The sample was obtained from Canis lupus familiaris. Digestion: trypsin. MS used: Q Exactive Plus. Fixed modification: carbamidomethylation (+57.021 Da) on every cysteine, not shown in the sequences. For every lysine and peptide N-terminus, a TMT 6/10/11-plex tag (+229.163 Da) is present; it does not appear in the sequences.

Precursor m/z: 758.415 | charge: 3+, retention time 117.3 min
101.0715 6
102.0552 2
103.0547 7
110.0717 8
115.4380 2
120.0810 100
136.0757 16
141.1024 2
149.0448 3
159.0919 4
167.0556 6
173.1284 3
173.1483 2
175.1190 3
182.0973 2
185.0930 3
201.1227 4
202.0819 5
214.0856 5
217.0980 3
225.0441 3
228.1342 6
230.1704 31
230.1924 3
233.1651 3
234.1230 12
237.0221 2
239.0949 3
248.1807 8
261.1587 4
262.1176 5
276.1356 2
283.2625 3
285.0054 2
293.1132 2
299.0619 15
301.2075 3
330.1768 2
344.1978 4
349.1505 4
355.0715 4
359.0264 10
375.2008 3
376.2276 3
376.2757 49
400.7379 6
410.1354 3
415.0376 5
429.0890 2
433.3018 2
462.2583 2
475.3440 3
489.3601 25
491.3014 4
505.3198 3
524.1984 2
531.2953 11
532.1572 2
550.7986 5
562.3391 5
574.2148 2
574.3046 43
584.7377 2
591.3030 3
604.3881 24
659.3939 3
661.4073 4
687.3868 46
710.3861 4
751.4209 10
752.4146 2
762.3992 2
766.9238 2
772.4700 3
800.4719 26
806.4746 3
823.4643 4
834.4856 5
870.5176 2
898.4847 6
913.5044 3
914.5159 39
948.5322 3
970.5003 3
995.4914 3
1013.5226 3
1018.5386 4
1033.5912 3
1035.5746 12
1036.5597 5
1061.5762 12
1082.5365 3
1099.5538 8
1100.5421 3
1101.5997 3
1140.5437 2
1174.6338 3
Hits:
1. AGTDLLNFLSNFM(ox)DLK [firm, 99%]
Mods: oxidation on M13; Chemical formula: C97[13C]8H167N21[15N]2O30S; Theoretical neutral mass: 2272.2179 Da; Bond coverage: 12 of 15; From protein: Apolipoprotein A-II (APOA2, E2RAK7); Protein positions: 79-94; Species: Canis lupus; Neutral mass: 2272.223 Da; Order not fixed by the main ion series: G2-D4, S10-N11
Fragment assignments: [(376.2757, "y1"), (489.3601, "y2"), (604.3881, "y3"), (751.4209, "y4"), (898.4847, "y5"), (1099.5538, "y7"), (301.2075, "b1"), (574.3046, "b4"), (687.3868, "b5"), (800.4719, "b6"), (914.5159, "b7"), (1061.5762, "b8"), (948.5322, "y6-CH4SO"), (1082.5365, "y7-NH3"), (659.3939, "a5"), (1033.5912, "a8"), (752.4146, "precursor-H2O^3"), (173.1284, "LS-CO internal"), (201.1227, "LS internal"), (202.0819, "SN internal"), (228.1342, "LN internal"), (233.1651, "FL-CO internal"), (234.1230, "NF-CO internal"), (261.1587, "FL internal"), (262.1176, "NF internal"), (349.1505, "SNF internal"), (375.2008, "LNF internal"), (410.1354, "FM(ox)D internal"), (120.0810, "F immonium"), (230.1704, "intact tag")]